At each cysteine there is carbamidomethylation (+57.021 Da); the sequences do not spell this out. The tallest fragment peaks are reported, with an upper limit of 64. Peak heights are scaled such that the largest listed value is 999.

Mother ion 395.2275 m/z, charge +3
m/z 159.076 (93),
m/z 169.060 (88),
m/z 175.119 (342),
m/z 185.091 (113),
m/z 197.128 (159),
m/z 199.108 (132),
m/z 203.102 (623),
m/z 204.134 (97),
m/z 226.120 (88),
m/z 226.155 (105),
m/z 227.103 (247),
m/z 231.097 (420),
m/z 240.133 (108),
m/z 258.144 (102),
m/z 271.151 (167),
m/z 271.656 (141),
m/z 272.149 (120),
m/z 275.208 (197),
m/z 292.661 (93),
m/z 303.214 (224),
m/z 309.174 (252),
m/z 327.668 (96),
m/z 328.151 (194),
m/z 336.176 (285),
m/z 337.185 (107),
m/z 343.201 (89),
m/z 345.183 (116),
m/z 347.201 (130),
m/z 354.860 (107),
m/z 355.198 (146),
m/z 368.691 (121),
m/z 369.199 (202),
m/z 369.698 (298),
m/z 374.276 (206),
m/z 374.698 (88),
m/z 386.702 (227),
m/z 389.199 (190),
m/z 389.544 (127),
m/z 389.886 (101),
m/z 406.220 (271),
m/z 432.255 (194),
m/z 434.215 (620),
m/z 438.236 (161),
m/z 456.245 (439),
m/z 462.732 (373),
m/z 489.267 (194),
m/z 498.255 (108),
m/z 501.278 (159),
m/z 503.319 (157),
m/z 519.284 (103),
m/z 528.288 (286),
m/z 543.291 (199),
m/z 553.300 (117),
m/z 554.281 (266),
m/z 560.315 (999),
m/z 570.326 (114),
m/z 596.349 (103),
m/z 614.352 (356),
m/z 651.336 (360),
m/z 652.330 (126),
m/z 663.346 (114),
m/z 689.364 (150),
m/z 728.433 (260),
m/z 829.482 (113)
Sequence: KPETPQEVKK
Certainty: 0.99
PTMs: none; Chemical formula: C52H90N14O17; Calculated monoisotopic mass: 1182.6608 Da; Intensity explained: 23%; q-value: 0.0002; Protein match: Glutamate--tRNA ligase (gltX, O67271); Species: Aquifex aeolicus; Neutral mass: 1182.661 Da; Order taken from the database: none
Identified fragments: 275.208 [y2] | 374.276 [y3] | 503.319 [y4] | 728.433 [y6] | 829.482 [y7] | 528.288 [y9++] | 226.155 [b2] | 355.198 [b3] | 456.245 [b4] | 553.300 [b5] | 519.284 [b9++] | 614.352 [y5-NH3] | 337.185 [b3-H2O] | 438.236 [b4-H2O] | 663.346 [b6-H2O] | 328.151 [int. PET]
Looks chimeric with: RNYPPGQHGR (3+), giving 175.119 [y1] | 271.151 [b2] | 369.199 [y3] | 434.215 [b3] | 554.281 [y5] | 651.336 [y6]

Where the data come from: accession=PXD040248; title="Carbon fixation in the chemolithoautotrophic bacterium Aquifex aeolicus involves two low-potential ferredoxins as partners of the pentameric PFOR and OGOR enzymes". The sample under study is from Aquifex aeolicus. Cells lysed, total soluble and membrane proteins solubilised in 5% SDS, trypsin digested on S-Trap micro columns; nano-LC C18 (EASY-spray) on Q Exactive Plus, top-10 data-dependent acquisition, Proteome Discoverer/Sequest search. Sample details: strain: VF5; material: cells; medium: SME mineral medium with H2/CO2 and thiosulfate; time: late exponential phase; extract: soluble fraction. Protease for the digest: trypsin. Fragmentation used: HCD.